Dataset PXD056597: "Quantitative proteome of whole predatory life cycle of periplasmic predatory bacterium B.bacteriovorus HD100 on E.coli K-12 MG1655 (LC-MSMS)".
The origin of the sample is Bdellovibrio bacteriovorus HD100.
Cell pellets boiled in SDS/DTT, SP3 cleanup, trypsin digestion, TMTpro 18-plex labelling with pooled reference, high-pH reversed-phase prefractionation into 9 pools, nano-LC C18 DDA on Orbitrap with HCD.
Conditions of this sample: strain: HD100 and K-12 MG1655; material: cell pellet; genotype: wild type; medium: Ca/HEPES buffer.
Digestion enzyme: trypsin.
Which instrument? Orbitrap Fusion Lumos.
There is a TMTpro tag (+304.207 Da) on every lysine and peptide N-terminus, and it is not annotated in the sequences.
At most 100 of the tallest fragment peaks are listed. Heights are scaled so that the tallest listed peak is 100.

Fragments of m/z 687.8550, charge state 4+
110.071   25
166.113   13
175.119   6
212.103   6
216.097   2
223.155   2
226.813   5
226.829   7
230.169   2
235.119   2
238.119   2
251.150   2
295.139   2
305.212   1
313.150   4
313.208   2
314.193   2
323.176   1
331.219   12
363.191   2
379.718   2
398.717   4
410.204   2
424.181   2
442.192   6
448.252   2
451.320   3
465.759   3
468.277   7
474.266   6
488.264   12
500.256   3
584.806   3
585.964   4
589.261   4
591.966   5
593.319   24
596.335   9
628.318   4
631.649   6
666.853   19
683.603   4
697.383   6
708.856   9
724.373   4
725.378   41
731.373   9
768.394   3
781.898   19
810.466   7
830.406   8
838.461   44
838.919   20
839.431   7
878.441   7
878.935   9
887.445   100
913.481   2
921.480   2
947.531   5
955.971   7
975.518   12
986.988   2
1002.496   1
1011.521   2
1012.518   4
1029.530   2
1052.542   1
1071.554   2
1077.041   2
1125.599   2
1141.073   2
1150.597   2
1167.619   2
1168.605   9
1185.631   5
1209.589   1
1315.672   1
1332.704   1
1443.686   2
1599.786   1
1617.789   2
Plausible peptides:
1) YQELHPNTEFPGTATIQADRR, 99%
Formula: C114[13C]7H187N33[15N]2O38
Error: -1.6 ppm
Intensity explained: 87%
Bond coverage: 15 of 20
Species: Bdellovibrio bacteriovorus
Measured neutral mass: 2747.391 Da
Order taken from the database: P11-T13, A14-T15, Q17-D19
Ions assigned: y(1) at 175.119, y(2) at 331.219, y(2)^2 at 166.113, y(5)^2 at 323.176, y(6)^2 at 379.718, y(8)^2 at 465.759, y(11) at 1185.631, y(11)^2 at 593.319, y(12) at 1332.704, y(12)^2 at 666.853, y(13)^2 at 731.373, y(14)^2 at 781.898, y(15)^2 at 838.919, y(16)^2 at 887.445, y(16)^3 at 591.966, y(17)^2 at 955.971, y(18)^2 at 1012.518, y(19)^2 at 1077.041, y(20)^2 at 1141.073, b(1) at 468.277, b(2) at 596.335, b(3) at 725.378, b(4) at 838.461, b(5) at 975.518, b(5)^2 at 488.264, b(9)^2 at 708.856, b(16)^2 at 1052.542, b(19)^2 at 1209.589, y(2)-H2O at 313.208, y(2)-NH3 at 314.193, y(4)-NH3 at 500.256, y(5)-NH3 at 628.318, y(8)-NH3 at 913.481, y(10)-NH3 at 1071.554, y(11)-H2O at 1167.619, y(12)-NH3 at 1315.672, y(15)-NH3^2 at 830.406, y(16)-H2O^2 at 878.441, y(16)-NH3^2 at 878.935, b(7)-H2O at 1168.605, b(7)-H2O^2 at 584.806, b(15)-H2O^2 at 986.988, a(3) at 697.383, a(4) at 810.466, a(5) at 947.531, precursor-NH3^4 at 683.603, int(PN) at 212.103, int(NT) at 216.097, int(LH-CO) at 223.155, int(HP) at 235.119, int(LH) at 251.150, int(PNT-H2O) at 295.139, int(PNT) at 313.150, int(PNTE) at 442.192, int(PNTEF) at 589.261, immonium H at 110.071, intact tag at 305.212